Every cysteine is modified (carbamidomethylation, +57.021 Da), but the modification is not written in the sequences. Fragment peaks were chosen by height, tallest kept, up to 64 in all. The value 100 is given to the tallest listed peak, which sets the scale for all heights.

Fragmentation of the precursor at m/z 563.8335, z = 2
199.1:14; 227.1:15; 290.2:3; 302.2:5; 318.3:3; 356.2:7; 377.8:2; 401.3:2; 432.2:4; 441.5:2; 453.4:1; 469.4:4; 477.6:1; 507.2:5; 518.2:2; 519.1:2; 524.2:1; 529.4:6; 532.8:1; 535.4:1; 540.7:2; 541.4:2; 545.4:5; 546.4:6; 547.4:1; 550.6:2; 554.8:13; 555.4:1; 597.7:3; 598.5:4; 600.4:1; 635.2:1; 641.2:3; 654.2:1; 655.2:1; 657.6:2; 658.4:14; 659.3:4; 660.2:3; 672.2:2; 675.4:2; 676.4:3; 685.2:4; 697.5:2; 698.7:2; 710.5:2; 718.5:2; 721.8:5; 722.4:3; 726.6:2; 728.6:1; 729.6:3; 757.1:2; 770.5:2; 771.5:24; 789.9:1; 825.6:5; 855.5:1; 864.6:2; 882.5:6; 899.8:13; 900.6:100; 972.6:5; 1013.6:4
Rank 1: IIELEQVFK(+8.01)
Match confidence: 99%
Calculated mass: 1125.6525 Da
Error: -0.1 ppm
Protein's organism: Staphylococcus aureus
Measured neutral mass: 1125.652 Da
Order not shown by the fragments: none
Peak assignments: a2 at 199.1, b2 at 227.1, y2 at 302.2, b3 at 356.2, y3 at 401.3, b4 at 469.4, y4 at 529.4, prec-H2O++ at 554.8, b5 at 598.5, y5 at 658.4, y5 13C at 659.3, y6 at 771.5, b7 at 825.6, y7-H2O at 882.5, y7 at 900.6, b8 at 972.6, y8 at 1013.6

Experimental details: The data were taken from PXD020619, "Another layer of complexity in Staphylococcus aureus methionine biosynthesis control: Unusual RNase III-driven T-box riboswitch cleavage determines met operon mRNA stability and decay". Species of origin: Staphylococcus aureus subsp. aureus str. Newman. Enzyme used for proteolysis: trypsin. Fragmentation used: CID. Fragment masses are of low resolution, good to about 0.5 m/z.